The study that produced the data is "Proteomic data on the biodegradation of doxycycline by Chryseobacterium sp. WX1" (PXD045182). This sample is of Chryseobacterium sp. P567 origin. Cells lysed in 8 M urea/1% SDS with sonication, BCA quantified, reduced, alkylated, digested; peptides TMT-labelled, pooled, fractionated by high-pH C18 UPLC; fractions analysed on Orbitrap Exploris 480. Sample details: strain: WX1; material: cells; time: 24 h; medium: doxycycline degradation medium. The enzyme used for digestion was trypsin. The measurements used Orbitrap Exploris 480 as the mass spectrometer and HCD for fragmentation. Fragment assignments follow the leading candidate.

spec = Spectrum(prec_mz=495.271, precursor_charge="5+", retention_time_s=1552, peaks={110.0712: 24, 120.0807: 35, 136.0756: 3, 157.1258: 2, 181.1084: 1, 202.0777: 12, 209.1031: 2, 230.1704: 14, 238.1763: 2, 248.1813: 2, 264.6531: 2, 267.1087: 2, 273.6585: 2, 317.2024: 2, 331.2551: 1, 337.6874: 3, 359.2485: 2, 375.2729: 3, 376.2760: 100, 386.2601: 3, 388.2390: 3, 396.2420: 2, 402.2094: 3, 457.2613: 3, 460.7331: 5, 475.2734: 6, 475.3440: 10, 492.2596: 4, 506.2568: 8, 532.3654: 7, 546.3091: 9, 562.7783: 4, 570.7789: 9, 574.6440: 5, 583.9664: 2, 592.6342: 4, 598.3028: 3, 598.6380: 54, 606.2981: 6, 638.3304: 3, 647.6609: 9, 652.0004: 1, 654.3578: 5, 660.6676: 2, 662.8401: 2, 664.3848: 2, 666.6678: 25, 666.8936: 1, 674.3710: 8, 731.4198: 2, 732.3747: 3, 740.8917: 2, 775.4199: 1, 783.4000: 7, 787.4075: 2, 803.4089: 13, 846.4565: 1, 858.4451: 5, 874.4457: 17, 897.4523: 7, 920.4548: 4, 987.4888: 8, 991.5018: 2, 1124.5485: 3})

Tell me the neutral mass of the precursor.
M = (m/z − 1.00728) × 5 = 2471.319 Da.

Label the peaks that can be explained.
imm H at 110.0712 | imm F at 120.0807 | int. AH-CO at 181.1084 | int. AH at 209.1031 | intact tag at 230.1704 | y2(2+) at 238.1763 | int. HE at 267.1087 | b1 at 317.2024 | y1-NH3 at 359.2485 | y1 at 376.2760 | b2 at 388.2390 | b3-H2O at 457.2613 | b3 at 475.2734 | y2 at 475.3440 | b8(2+) at 506.2568 | y3 at 532.3654 | b4 at 546.3091 | b9(2+) at 570.7789 | b15(3+) at 598.6380 | b10(2+) at 606.2981 | b16(3+) at 647.6609 | b11(2+) at 662.8401 | b17(3+) at 666.6678 | y10(2+) at 666.8936 | b5 at 674.3710 | y11(2+) at 731.4198 | b12-NH3(2+) at 732.3747 | b12(2+) at 740.8917 | a6 at 775.4199 | b6 at 803.4089 | a7 at 846.4565 | b7 at 874.4457 | b15(2+) at 897.4523

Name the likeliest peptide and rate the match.
(tmt)-SASAQEAHEAIRPTDFGVK(tmt)
Assignment confidence: 0.99

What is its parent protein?
DNA topoisomerase 1 (topA, A0AAD0YXC6, Chryseobacterium indologenes), residues 321 to 339.

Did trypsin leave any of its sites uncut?
Count: 0.

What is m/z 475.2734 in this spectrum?
m/z 475.2734, ion b3, the first 3 residues (SAS), charge 1+.